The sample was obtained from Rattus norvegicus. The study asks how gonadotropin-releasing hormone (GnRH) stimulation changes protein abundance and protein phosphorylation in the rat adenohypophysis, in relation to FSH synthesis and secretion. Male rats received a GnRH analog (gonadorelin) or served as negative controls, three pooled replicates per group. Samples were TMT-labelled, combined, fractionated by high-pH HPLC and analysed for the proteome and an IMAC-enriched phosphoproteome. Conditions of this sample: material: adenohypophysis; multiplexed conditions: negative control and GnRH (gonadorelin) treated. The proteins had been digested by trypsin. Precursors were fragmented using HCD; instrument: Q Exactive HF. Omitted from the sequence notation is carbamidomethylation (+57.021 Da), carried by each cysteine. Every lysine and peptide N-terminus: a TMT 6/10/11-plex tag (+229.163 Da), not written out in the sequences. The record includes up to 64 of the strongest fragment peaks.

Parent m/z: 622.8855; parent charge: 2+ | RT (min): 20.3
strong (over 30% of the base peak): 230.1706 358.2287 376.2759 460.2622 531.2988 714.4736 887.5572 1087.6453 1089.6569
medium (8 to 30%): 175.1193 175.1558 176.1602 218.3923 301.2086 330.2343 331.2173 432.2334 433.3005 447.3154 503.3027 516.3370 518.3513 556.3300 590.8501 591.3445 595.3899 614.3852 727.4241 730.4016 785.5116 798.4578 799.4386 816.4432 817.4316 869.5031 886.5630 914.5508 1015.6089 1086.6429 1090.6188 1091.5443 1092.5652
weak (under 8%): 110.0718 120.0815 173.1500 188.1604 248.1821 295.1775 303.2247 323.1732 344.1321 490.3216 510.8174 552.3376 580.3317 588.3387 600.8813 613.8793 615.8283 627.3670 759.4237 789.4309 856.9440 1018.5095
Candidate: TEAPVAAK (secure)
Mods: only the fixed ones
Precursor mass error: +1.8 ppm
Intensity explained: 42%
Bonds covered: 6 of 7
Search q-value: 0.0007
Protein match: Vesicle-associated membrane protein-associated protein B (Vapb, Q9Z269)
Precursor neutral mass: 1243.756 Da
Order not shown by the fragments: P4-V5
Annotation: 230.1706 = intact tag | 303.2247 = a1 | 331.2173 = b1 | 376.2759 = y1 | 447.3154 = y2 | 460.2622 = b2 | 503.3027 = a3 | 518.3513 = y3 | 531.2988 = b3 | 613.8793 = precursor-H2O++ | 614.3852 = precursor-H2O++ isotope | 714.4736 = y5 | 727.4241 = b5 | 785.5116 = y6 | 798.4578 = b6 | 869.5031 = b7 | 914.5508 = y7